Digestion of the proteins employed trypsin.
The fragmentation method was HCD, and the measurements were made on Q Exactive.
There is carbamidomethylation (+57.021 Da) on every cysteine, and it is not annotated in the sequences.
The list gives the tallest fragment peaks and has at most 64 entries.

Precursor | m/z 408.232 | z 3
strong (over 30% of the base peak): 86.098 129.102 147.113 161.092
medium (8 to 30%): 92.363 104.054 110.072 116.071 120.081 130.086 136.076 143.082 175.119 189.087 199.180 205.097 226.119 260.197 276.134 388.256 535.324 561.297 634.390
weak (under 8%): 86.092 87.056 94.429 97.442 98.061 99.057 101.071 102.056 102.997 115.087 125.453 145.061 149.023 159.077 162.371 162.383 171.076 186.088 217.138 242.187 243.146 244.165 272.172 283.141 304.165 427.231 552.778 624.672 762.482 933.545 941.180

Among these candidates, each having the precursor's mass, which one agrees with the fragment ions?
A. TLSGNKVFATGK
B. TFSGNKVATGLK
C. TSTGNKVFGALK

The answer is C, TSTGNKVFGALK. Per candidate, the matched b and y ions number 1 for A, 2 for B and 8 for C.

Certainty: 99%
Interpreted peaks: y1 = 147.113; y2 = 260.197; y4 = 388.256; y5 = 535.324; y6 = 634.390; y7 = 762.482; y9 = 933.545; b2 = 189.087; y1-H2O = 129.102; y1-NH3 = 130.086; y2-H2O = 242.187; b2-H2O = 171.076; a2 = 161.092; internal TG = 159.077; internal FG = 205.097; internal NK = 243.146; internal FGA = 276.134; internal VFG = 304.165; imm(L/I) = 86.098; imm(N) = 87.056; imm(F) = 120.081